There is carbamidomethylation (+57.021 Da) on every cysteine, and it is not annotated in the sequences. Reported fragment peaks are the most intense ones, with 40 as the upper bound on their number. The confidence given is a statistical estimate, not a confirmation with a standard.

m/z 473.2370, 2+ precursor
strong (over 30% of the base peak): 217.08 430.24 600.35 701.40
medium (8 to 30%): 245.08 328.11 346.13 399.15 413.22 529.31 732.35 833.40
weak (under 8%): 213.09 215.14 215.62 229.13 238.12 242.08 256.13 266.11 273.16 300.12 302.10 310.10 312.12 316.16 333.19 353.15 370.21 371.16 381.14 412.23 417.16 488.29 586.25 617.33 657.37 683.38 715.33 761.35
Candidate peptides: {"DETAVPSAR": "99%"}
Molecular formula: C38H64N12O16 | Calculated mass: 944.4563 Da | Precursor mass error: +3.3 ppm | Explained intensity: 82% | Protein: Carboxylic ester hydrolase (LOC113509382, A0ABM3MDG1) | Residues: 428-436 | Order not fixed by the main ion series: D1-E2, S7-R9
Marked peaks:
333.19	y3
430.24	y4
215.62	y4(2+)
529.31	y5
600.35	y6
701.40	y7
245.08	b2
346.13	b3
417.16	b4
229.13	y2-17
316.16	y3-17
412.23	y4-18
413.22	y4-17
683.38	y7-18
328.11	b3-18
399.15	b4-18
217.08	a2
238.12	int. PSA-18
256.13	int. PSA

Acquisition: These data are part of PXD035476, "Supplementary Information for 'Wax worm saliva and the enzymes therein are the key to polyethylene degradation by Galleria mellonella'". In terms of species, the sample is from Galleria mellonella. Recorded for this sample: material: saliva; time: larva; medium: beeswax. Enzymatic digestion was performed using trypsin. Spectra were acquired on Q Exactive HF.